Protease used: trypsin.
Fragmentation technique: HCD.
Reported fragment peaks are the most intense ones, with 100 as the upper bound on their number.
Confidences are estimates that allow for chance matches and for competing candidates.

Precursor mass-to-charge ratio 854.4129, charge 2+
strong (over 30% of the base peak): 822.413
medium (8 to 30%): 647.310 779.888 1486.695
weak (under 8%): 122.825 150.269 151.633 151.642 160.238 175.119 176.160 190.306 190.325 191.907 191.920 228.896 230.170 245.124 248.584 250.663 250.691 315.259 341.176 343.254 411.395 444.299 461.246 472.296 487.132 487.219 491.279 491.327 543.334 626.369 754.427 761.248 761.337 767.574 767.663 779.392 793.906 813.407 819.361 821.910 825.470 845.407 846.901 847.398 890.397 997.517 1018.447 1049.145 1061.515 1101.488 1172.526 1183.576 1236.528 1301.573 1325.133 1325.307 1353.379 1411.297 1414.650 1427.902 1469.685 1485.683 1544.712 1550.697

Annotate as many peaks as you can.
ion	m/z
y1 +R	175.119
y4 +AQS	461.246
y6 +GE	647.310
y8 +GD	819.361
y9 +A	890.397
y10 +Q	1018.447
y12 +AM[+15.9949]	1236.528
b1 +[+229.1629]-L	343.254
b2 +E	472.296
b3 +A	543.334
b8	1061.515
y2-NH3	245.124
y11-CH4SO	1101.488
y12-CH4SO	1172.526
y13-CH4SO	1301.573
b4-CH4SO	626.369
b5-CH4SO	754.427
b6-CH4SO	825.470
b8-CH4SO	997.517
b10-CH4SO	1183.576
a1	315.259
a2	444.299
parent-CH4SO++	822.413
parent-H2O++	845.407
tag ion	230.170

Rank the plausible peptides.
[+229.1629]-LEAM[+15.9949]QAGDGEAQSR
Confidence in the match: 99%
Next best: none

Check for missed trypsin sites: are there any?
The peptide contains none.

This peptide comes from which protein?
DUF1797 family protein (BWR10_03885, A0AAX0K2Z1), residues 13 to 26; the same sequence is also encoded elsewhere (other genes: 2).

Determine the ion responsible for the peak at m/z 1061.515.
m/z 1061.515 corresponds to b8, i.e. the first 8 residues (LEAMQAGD), charge 1+.